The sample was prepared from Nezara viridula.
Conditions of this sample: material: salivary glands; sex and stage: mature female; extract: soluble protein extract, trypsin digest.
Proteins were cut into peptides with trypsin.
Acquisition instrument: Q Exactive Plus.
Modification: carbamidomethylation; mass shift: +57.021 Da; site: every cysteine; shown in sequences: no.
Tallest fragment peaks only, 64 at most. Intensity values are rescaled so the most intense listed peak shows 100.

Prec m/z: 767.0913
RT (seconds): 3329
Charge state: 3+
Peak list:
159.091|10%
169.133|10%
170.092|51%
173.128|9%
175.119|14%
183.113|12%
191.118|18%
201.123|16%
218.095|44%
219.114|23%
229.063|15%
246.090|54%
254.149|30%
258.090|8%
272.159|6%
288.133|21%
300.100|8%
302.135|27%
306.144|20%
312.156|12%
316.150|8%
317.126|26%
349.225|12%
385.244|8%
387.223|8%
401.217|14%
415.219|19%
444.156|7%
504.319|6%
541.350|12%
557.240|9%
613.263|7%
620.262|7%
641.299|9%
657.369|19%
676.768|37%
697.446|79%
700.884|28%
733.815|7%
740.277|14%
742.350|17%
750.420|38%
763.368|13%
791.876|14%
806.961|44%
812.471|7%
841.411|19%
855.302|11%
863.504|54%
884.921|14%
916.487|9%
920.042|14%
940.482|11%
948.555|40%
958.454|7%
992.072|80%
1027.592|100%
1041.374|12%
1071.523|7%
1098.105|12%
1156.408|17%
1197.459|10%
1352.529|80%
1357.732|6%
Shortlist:
1) NMASGLLLVSGPFSLN[Deamidated]GVPLRR [firm]
Calculated mass: 2298.2518 Da | Mass error: +0.1 ppm | Bonds covered: 13 of 21 | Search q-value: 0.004
Peak assignments: y1 = 175.119; y4 = 541.350; y6 = 697.446; y6++ = 349.225; y7 = 812.471; y12++ = 657.369; y13++ = 700.884; y14++ = 750.420; y15++ = 806.961; y16++ = 863.504; y17++ = 920.042; y18++ = 948.555; y19++ = 992.072; y20++ = 1027.592; b2 = 246.090; b3 = 317.126; b2-NH3 = 229.063; b3-NH3 = 300.100; b5-NH3 = 444.156; b6-NH3 = 557.240; a2 = 218.095; int. SL-CO = 173.128; int. SL-H2O = 183.113; int. SL = 201.123; int. GVP = 254.149; int. SLN[Deamidated] = 316.150